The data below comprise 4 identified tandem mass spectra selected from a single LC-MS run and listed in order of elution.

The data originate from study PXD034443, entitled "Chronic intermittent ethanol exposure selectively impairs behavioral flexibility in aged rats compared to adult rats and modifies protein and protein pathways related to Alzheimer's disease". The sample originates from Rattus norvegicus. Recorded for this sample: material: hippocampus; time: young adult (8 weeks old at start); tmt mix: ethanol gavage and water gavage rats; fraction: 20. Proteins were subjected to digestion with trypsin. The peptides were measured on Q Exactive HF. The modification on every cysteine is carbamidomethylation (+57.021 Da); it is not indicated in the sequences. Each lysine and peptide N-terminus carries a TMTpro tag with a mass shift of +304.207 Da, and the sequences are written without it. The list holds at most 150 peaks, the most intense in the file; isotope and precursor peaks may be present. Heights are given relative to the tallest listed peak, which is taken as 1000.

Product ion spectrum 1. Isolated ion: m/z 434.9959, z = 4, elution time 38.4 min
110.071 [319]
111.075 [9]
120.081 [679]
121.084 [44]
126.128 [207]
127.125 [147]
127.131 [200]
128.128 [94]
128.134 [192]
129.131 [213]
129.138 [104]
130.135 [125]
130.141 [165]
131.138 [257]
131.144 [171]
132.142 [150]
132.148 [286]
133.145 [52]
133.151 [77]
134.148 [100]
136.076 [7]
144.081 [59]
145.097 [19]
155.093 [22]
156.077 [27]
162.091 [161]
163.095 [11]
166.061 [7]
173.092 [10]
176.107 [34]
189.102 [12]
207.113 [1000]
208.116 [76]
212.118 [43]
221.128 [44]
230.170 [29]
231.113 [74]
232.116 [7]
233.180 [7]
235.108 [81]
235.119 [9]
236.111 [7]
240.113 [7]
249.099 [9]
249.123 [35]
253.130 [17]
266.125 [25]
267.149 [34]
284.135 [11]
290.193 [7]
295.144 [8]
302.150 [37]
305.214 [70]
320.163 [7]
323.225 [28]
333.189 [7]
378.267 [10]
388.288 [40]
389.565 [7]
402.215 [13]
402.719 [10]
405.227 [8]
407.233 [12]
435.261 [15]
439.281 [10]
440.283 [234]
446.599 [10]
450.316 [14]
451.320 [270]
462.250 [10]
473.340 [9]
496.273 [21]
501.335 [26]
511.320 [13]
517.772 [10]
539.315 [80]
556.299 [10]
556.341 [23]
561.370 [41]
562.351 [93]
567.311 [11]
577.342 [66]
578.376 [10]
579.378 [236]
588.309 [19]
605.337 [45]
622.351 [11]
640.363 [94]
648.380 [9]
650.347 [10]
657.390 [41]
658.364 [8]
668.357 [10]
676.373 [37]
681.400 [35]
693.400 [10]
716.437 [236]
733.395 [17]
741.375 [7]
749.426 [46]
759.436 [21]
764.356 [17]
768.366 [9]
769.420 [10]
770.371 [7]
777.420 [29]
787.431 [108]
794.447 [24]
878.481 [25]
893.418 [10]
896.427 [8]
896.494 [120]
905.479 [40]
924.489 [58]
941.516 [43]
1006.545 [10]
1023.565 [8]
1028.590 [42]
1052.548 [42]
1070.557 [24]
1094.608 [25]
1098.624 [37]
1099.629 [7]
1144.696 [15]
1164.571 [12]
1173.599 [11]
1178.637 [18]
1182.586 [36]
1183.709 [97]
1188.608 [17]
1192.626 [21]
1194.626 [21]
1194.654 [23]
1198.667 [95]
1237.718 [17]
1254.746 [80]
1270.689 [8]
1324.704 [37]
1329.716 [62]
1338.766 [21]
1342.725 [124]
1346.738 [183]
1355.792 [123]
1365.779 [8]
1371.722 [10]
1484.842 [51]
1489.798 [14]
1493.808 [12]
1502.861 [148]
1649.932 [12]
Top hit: SFFTAYHQK
Confidence in the match: 90%
Runners-up: SFTFAYHQK - 10%
The order of two neighbouring residues is in doubt.
Calculated mass: 1735.9543 Da
Explained intensity: 50%
Bonds covered: 5 of 8
Labelled peaks for the first candidate:
- imm(H), 110.071
- imm(H) isotope, 111.075
- imm(F), 120.081
- imm(F) isotope, 121.084
- reporter ion, 126.128
- reporter ion, 127.125
- reporter ion, 127.131
- reporter ion, 128.128
- reporter ion, 128.134
- reporter ion, 129.131
- reporter ion, 129.138
- reporter ion, 130.135
- reporter ion, 130.141
- reporter ion, 131.138
- reporter ion, 131.144
- reporter ion, 132.142
- reporter ion, 132.148
- reporter ion, 133.145
- reporter ion, 133.151
- reporter ion, 134.148
- imm(Y), 136.076
- y2^2+, 290.193
- int. FTA-H2O, 302.150
- whole tag, 305.214
- int. FTA, 320.163
- y1, 451.320
- a2, 511.320
- b2, 539.315
- y2-H2O, 561.370
- y2-NH3, 562.351
- y2, 579.378
- y3, 716.437
- a4, 759.436
- b4-H2O, 769.420
- b4, 787.431

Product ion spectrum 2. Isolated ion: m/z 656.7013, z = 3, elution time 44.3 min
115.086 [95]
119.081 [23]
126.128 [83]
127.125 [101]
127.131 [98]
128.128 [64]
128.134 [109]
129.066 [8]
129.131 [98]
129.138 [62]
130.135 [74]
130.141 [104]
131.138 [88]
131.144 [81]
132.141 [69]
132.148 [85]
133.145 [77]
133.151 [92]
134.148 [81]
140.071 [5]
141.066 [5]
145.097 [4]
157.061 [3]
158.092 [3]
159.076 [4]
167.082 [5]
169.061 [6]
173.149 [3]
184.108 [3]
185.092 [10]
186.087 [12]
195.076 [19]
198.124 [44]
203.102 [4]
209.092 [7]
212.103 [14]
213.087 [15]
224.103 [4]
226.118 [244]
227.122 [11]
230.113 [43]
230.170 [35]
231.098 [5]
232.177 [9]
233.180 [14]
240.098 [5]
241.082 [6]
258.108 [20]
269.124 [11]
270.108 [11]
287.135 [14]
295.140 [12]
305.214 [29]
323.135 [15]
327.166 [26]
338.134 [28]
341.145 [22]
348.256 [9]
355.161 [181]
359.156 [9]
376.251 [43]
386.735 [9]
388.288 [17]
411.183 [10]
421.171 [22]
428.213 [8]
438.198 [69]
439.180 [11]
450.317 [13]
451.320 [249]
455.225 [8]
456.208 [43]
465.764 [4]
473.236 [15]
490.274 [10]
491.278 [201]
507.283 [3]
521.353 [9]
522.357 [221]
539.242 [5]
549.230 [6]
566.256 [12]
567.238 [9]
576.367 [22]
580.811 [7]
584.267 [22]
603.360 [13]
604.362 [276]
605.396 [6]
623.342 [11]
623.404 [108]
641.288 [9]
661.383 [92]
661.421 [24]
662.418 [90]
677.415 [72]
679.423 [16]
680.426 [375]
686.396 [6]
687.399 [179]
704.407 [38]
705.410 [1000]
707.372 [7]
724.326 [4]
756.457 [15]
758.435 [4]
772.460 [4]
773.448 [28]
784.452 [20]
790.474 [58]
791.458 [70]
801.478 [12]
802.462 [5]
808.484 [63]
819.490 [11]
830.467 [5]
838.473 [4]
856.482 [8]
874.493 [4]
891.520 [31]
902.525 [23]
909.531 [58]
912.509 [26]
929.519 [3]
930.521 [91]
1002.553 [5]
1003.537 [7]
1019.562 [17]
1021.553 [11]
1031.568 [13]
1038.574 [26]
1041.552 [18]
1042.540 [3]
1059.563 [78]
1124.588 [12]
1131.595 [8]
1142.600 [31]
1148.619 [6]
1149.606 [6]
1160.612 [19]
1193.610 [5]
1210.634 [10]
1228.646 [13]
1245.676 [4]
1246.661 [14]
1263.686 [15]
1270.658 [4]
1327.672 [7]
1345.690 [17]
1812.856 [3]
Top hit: ADLTPQETQGTAK
Confidence in the match: 99%
Calculated mass: 1967.0821 Da
Explained intensity: 86%
Bonds covered: 12 of 12
Labelled peaks:
- reporter ion, 126.128
- reporter ion, 127.125
- reporter ion, 127.131
- reporter ion, 128.128
- reporter ion, 128.134
- reporter ion, 129.131
- reporter ion, 129.138
- reporter ion, 130.135
- reporter ion, 130.141
- reporter ion, 131.138
- reporter ion, 131.144
- reporter ion, 132.141
- reporter ion, 132.148
- reporter ion, 133.145
- reporter ion, 133.151
- reporter ion, 134.148
- int. GT-H2O, 141.066
- int. QG-CO, 158.092
- int. GT, 159.076
- int. QG, 186.087
- int. PQ-CO, 198.124
- int. ET-CO, 203.102
- int. TQ-H2O, 212.103
- int. ET-H2O, 213.087
- int. PQ, 226.118
- int. PQ isotope, 227.122
- int. TQ, 230.113
- int. ET, 231.098
- int. QE-H2O, 240.098
- int. QE, 258.108
- int. TQG-H2O, 269.124
- int. TQG, 287.135
- whole tag, 305.214
- int. TPQ, 327.166
- int. QET-H2O, 341.145
- a1, 348.256
- int. PQE, 355.161
- int. QET, 359.156
- b1, 376.251
- y1, 451.320
- int. TPQE, 456.208
- b2, 491.278
- y2, 522.357
- a3, 576.367
- int. PQETQ, 584.267
- b3, 604.362
- y3-H2O, 605.396
- y9-H2O^2+, 623.342
- y3, 623.404
- int. PQETQG, 641.288
- y4-H2O, 662.418
- a4, 677.415
- y4, 680.426
- b4-H2O, 687.399
- b4, 705.410
- b5-H2O, 784.452
- y5-H2O, 790.474
- y5-NH3, 791.458
- b5, 802.462
- y5, 808.484
- y6-H2O, 891.520
- a6, 902.525
- y6, 909.531
- b6-H2O, 912.509
- b6, 930.521
- y7-NH3, 1021.553
- a7, 1031.568
- y7, 1038.574
- b7-H2O, 1041.552
- b7-NH3, 1042.540
- b7, 1059.563
- b8-H2O, 1142.600
- y8-H2O, 1148.619
- y8-NH3, 1149.606
- b8, 1160.612
- y9-H2O, 1245.676
- y9-NH3, 1246.661
- y9, 1263.686
- b9-H2O, 1270.658
- b10-H2O, 1327.672
- b10, 1345.690

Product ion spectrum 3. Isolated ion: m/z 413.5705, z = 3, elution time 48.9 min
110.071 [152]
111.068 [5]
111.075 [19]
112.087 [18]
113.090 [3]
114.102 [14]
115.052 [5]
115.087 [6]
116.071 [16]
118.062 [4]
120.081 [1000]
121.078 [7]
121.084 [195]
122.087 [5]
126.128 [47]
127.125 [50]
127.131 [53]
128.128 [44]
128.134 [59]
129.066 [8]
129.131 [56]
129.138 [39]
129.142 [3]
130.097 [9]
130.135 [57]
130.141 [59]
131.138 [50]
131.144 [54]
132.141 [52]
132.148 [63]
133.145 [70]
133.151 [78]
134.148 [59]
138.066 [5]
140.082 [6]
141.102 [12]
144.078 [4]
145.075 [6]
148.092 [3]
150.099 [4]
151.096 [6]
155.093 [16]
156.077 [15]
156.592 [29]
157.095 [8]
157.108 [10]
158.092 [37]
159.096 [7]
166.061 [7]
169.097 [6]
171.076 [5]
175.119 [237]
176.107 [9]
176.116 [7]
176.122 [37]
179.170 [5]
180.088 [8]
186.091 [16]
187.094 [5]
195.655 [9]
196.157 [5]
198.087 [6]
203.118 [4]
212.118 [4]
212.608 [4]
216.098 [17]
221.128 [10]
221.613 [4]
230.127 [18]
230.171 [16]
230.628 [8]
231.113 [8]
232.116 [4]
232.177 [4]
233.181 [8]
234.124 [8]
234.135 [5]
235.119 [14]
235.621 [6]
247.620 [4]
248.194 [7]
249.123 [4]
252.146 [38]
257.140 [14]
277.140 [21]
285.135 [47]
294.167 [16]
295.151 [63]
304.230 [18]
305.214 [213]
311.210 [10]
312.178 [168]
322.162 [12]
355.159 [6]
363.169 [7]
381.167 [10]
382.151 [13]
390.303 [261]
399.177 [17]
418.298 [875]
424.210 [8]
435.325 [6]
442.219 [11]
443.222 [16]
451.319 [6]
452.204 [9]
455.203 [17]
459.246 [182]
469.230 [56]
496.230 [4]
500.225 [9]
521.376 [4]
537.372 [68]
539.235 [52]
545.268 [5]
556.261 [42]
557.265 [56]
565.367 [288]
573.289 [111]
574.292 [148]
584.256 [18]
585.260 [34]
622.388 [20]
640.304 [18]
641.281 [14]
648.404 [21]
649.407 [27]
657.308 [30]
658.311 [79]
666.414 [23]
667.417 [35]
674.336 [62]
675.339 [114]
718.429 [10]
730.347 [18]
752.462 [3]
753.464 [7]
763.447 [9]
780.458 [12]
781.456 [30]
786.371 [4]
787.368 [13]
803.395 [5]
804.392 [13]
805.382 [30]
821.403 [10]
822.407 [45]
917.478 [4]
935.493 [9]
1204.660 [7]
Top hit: LFTNFHR
Confidence in the match: 99%
Calculated mass: 1237.6892 Da
Explained intensity: 79%
Bonds covered: 6 of 6
Labelled peaks:
- imm(H), 110.071
- imm(H) isotope, 111.075
- imm(R-NH3), 112.087
- imm(R-NH3) isotope, 113.090
- imm(F), 120.081
- imm(F) isotope, 121.084
- imm(F) 2nd isotope, 122.087
- reporter ion, 126.128
- reporter ion, 127.125
- reporter ion, 127.131
- reporter ion, 128.128
- reporter ion, 128.134
- reporter ion, 129.131
- reporter ion, 129.138
- reporter ion, 129.142
- reporter ion, 130.135
- reporter ion, 130.141
- reporter ion, 131.138
- reporter ion, 131.144
- reporter ion, 132.141
- reporter ion, 132.148
- reporter ion, 133.145
- reporter ion, 133.151
- reporter ion, 134.148
- y2^2+, 156.592
- y2^2+ isotope, 157.095
- y1-H2O, 157.108
- y1-NH3, 158.092
- y1-NH3 isotope, 159.096
- y1, 175.119
- y1 isotope, 176.122
- int. TN-H2O, 198.087
- int. TN, 216.098
- int. FT-CO, 221.128
- y3-NH3^2+, 221.613
- y3^2+, 230.127
- y3^2+ isotope, 230.628
- int. FT-H2O, 231.113
- int. FT, 249.123
- int. FH-CO, 257.140
- int. FH, 285.135
- y2-H2O, 294.167
- y2-NH3, 295.151
- whole tag, 305.214
- y2, 312.178
- a1, 390.303
- int. NFH, 399.177
- b1, 418.298
- y3-NH3, 442.219
- y3, 459.246
- int. TNFH, 500.225
- a2, 537.372
- y4-NH3, 556.261
- b2, 565.367
- y4, 573.289
- b3-H2O, 648.404
- y5-NH3, 657.308
- b3, 666.414
- y5, 674.336
- a4, 752.462
- b4, 780.458
- y6-H2O, 803.395
- y6, 821.403

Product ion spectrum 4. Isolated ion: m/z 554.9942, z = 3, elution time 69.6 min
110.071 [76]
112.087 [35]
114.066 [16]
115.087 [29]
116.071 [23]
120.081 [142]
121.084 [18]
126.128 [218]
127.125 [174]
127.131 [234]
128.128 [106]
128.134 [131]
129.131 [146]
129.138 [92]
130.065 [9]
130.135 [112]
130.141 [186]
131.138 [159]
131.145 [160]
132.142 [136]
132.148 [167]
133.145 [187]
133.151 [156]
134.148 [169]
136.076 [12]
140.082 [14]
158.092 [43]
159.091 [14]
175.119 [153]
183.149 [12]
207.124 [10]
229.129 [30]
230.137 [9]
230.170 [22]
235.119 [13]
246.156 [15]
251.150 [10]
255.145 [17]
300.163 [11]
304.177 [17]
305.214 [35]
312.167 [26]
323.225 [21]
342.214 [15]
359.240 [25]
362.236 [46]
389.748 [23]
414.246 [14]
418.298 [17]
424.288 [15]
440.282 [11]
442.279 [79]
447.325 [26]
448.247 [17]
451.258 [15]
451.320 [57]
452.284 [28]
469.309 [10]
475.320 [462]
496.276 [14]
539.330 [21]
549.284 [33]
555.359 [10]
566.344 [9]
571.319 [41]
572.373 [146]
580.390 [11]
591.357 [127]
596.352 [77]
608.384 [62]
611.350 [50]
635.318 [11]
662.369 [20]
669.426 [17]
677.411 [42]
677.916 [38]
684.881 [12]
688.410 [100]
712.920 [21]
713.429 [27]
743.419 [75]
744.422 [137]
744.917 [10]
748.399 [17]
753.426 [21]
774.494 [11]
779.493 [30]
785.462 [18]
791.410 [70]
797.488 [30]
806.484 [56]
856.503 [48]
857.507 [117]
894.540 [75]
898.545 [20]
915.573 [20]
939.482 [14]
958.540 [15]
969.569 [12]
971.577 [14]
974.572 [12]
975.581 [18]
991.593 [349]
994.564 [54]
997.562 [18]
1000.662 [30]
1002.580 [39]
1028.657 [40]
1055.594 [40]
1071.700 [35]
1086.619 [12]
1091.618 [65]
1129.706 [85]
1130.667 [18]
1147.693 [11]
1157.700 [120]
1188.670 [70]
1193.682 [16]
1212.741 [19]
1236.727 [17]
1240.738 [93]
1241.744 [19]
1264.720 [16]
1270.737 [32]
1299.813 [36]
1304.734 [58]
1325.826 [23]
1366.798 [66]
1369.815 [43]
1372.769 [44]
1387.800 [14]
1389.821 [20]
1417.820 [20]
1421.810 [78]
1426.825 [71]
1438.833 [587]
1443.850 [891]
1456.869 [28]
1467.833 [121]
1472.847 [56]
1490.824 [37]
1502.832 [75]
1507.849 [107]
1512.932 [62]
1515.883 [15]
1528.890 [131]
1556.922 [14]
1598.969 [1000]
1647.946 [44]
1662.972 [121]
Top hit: FRPPLLEM[Oxidation]LAR
Confidence in the match: 90%
Calculated mass: 1661.9612 Da
Explained intensity: 43%
Bonds covered: 9 of 10
Labelled peaks:
- imm(R-NH3), 112.087
- imm(F), 120.081
- imm(F) isotope, 121.084
- reporter ion, 126.128
- reporter ion, 127.125
- reporter ion, 127.131
- reporter ion, 128.128
- reporter ion, 128.134
- reporter ion, 129.131
- reporter ion, 129.138
- reporter ion, 130.135
- reporter ion, 130.141
- reporter ion, 131.138
- reporter ion, 131.145
- reporter ion, 132.142
- reporter ion, 132.148
- reporter ion, 133.145
- reporter ion, 133.151
- reporter ion, 134.148
- y1-NH3, 158.092
- y1, 175.119
- y2-NH3, 229.129
- y2, 246.156
- whole tag, 305.214
- y3-NH3, 342.214
- y3, 359.240
- a1, 424.288
- y4-CH4SO, 442.279
- b1, 452.284
- y5-CH4SO, 571.319
- a2, 580.390
- b2-NH3, 591.357
- b2, 608.384
- y5, 635.318
- b3-NH3, 688.410
- y6, 748.399
- b4-NH3, 785.462
- y7-CH4SO, 797.488
- y8-CH4SO, 894.540
- b5-NH3, 898.545
- b5, 915.573
- y8, 958.540
- y9-CH4SO, 991.593
- a6, 1000.662
- b6, 1028.657
- y9, 1055.594
- a7, 1129.706
- y10-CH4SO, 1147.693
- b7, 1157.700
- y10-H2O, 1193.682
- b8-CH4SO, 1240.738
- b8-CH4SO isotope, 1241.744
- b8, 1304.734
- a9, 1389.821
- b9, 1417.820
- p, 1662.972